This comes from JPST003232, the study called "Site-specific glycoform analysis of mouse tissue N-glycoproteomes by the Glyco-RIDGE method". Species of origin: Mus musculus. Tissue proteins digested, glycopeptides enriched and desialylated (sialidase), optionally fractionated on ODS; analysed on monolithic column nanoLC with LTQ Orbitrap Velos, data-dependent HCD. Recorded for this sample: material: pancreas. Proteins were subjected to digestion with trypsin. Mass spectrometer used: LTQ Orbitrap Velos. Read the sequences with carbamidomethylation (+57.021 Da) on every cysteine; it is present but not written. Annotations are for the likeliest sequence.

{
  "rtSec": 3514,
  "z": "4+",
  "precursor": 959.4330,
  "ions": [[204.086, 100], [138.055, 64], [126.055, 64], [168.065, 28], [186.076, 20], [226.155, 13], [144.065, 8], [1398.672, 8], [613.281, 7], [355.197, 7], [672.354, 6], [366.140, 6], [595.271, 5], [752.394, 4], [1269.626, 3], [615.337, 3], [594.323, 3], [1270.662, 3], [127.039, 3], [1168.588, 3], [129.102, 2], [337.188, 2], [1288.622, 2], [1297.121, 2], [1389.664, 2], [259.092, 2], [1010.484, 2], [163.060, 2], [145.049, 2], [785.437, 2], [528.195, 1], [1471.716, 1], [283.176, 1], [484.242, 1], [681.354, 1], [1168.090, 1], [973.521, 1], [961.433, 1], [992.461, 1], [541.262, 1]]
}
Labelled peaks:
615.337  y5
672.354  y6 +G
785.437  y7 +L
973.521  y9 +ST
1168.090  y23^2
259.092  b2 +EE
484.242  b4 +PK
613.281  b5 +E
1010.484  b10
1269.626  y12-NH3
595.271  b5-H2O
992.461  b10-H2O
138.055  HexNAc fragment
144.065  HexNAc fragment
168.065  HexNAc-2H2O
186.076  HexNAc-H2O
204.086  HexNAc
366.140  HexHexNAc
528.195  Hex2HexNAc
1297.121  Y0^2
1398.672  Y1^2
1471.716  Y1+Fuc^2
226.155  internal PK
283.176  internal GPK
337.188  internal EPK-H2O
355.197  internal EPK
594.323  internal PKEPAA
1168.588  y23^2+i
ID: EEPKEPAASAPEAQAN(+1241.45)STLGPKEEL
Confidence: 90%
Elemental formula: C158H256N32O77; Monoisotopic mass: 3833.7100 Da; Precursor error: -1.9 ppm; Share of listed intensity explained: 78%; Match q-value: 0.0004; Source protein: Protein disulfide-isomerase A2 (Pdia2, D3Z6P0); Position in protein: 503-527